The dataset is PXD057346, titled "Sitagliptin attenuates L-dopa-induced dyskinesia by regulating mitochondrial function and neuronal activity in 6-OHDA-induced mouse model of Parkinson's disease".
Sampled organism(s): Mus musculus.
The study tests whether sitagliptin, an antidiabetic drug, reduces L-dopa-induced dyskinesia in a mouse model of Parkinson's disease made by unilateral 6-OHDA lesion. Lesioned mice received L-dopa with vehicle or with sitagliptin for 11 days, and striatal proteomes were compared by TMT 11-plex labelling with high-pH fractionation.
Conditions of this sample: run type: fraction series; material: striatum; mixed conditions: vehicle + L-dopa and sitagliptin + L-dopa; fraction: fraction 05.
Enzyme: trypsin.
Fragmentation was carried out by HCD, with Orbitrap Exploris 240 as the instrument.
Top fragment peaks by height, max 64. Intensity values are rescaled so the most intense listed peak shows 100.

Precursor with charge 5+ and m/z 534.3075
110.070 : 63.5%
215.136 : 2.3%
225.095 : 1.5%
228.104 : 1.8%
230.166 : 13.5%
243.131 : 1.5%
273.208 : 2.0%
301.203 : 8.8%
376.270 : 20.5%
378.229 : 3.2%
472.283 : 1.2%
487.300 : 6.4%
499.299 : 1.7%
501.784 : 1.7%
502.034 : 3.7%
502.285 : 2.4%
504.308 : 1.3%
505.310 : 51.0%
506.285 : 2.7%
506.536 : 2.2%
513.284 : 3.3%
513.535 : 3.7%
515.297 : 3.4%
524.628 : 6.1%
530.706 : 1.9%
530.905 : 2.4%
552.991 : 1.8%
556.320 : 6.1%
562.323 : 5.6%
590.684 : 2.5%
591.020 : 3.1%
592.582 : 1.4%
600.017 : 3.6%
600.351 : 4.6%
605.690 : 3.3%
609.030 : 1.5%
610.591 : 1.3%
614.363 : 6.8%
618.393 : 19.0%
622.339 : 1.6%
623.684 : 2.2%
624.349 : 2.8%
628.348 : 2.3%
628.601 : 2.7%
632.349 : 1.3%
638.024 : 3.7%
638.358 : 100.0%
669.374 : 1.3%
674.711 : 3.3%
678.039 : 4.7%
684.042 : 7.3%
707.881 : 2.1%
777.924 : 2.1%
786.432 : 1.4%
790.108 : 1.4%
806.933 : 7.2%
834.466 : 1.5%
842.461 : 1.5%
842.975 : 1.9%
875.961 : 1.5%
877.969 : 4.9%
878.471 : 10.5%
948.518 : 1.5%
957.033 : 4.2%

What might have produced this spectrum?
(tmt)-APTGPFK(tmt)REELLDHLEK(tmt) [0.99]

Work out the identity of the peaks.
110.070 [imm H]; 215.136 [internal EL-CO]; 230.166 [intact tag]; 243.131 [internal EL]; 273.208 [a1]; 301.203 [b1]; 376.270 [y1]; 378.229 [y4²⁺]; 487.300 [y2-H2O]; 499.299 [b3]; 505.310 [y2]; 524.628 [b10³⁺]; 530.706 [p-H2O⁵⁺]; 530.905 [p-NH3⁵⁺]; 556.320 [b4]; 562.323 [b11³⁺]; 600.017 [b12³⁺]; 600.351 [b12³⁺ 13C]; 618.393 [y3]; 638.358 [b13³⁺]; 684.042 [b14³⁺]; 777.924 [b10-NH3²⁺]; 786.432 [b10²⁺]; 834.466 [b11-NH3²⁺]; 842.975 [b11²⁺]; 948.518 [b13-NH3²⁺]; 957.033 [b13²⁺]

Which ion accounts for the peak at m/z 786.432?
m/z 786.432 is assigned as b10²⁺, that is, the first 10 residues (APTGPFKREE), charge 2+.

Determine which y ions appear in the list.
y1, y2, y3 and y4.

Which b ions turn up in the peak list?
b1, b3, b4, b10, b11, b12, b13 and b14.

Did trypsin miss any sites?
2; cleavage was missed after K7 and R8.